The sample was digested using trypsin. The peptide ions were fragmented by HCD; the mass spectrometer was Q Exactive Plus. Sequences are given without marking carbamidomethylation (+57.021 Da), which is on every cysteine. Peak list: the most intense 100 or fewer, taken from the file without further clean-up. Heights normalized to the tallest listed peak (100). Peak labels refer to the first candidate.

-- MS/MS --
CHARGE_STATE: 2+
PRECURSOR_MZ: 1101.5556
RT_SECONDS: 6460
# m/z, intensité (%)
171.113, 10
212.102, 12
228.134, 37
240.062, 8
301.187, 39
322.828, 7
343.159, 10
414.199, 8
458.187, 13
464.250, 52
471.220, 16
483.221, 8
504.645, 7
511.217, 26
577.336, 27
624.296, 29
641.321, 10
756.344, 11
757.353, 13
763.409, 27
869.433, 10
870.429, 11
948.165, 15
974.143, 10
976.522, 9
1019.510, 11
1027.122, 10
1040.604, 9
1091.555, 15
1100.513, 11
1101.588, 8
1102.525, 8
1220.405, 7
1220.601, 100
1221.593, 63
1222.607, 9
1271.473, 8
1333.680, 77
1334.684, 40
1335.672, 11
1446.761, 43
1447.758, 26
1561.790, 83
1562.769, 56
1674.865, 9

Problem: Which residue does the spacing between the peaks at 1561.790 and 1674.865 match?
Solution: The interval measures 113.075 and matches leucine or isoleucine (L/I), residue mass 113.084.

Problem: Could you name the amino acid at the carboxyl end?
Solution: Lysine (K)

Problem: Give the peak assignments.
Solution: 171.113: b2; 228.134: b3; 301.187: y3; 343.159: internal-DNL; 414.199: b5; 458.187: internal-DNLD; 464.250: y4; 511.217: b6-NH3; 577.336: y5; 624.296: b7-NH3; 641.321: b7; 756.344: b8; 763.409: y6; 869.433: b9; 976.522: y8; 1091.555: y9; 1220.601: y10; 1333.680: y11; 1334.684: y11 isotope; 1446.761: y12; 1447.758: y12 isotope; 1561.790: y13; 1674.865: y14

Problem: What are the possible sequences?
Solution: AVGADNLDLIEDNVWIYGPK
Chance of being right: 0.99
Other contenders: -

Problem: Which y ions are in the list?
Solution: y3, y4, y5, y6, y8, y9, y10, y11, y12, y13 and y14.

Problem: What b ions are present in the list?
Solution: b2, b3, b5, b7, b8 and b9.

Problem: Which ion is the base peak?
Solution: The peak at m/z 1220.601 is assigned to y10, which represents the last 10 residues (EDNVWIYGPK), charge 1+.

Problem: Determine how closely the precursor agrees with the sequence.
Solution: The m/z should be 1101.5575 in theory, so the error is -1.7 ppm.